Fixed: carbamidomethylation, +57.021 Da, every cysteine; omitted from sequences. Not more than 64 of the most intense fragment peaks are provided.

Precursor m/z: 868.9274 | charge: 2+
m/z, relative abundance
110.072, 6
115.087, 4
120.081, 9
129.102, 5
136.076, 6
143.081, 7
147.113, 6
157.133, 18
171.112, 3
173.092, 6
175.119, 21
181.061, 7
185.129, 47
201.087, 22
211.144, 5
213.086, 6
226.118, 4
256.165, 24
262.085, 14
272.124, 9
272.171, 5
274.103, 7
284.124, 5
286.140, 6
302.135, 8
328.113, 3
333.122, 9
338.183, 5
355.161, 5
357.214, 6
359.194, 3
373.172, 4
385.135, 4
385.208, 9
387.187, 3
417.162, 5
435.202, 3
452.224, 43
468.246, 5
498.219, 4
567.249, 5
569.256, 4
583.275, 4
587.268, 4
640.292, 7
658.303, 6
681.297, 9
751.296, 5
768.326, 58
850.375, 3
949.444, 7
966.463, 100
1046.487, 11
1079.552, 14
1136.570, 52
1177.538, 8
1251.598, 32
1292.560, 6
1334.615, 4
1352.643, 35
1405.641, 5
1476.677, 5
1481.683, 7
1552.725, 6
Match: LAAETDGIVVSNDNYR - high
Theoretical neutral mass: 1735.8377 Da | Matched intensity: 81% | Cleavages seen: 13 of 15 | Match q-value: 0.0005 | Order not fixed by the main ion series: L1-A2
Ion assignments:
175.119 y1
338.183 y2
452.224 y3
567.249 y4
681.297 y5
768.326 y6
966.463 y8
1079.552 y9
1136.570 y10
1251.598 y11
1352.643 y12
1481.683 y13
1552.725 y14
185.129 b2
256.165 b3
385.208 b4
658.303 b7
435.202 y3-NH3
751.296 y6-NH3
850.375 y7-NH3
949.444 y8-NH3
468.246 b5-H2O
583.275 b6-H2O
640.292 b7-H2O
157.133 a2
357.214 a4
115.087 internal-AA-CO
143.081 internal-AA
171.112 internal-GI
173.092 internal-AE-CO
201.087 internal-AE
272.124 internal-AAE
274.103 internal-TDG
284.124 internal-AET-H2O
286.140 internal-DGI
302.135 internal-AET
373.172 internal-AAET
387.187 internal-TDGI
417.162 internal-AETD
136.076 immonium Y

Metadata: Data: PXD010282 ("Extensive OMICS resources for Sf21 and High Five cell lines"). The study's record names Spodoptera frugiperda and Trichoplusia ni. Sample conditions: strain: Sf21; material: cells; extract: tryptic peptides, high pH reversed-phase prefractionated; method: MaxQuant Andromeda peak list, HCD FTMS. Proteins were proteolysed with trypsin. Where isotope peaks gave a fragment's charge, it was converted to its singly charged m/z.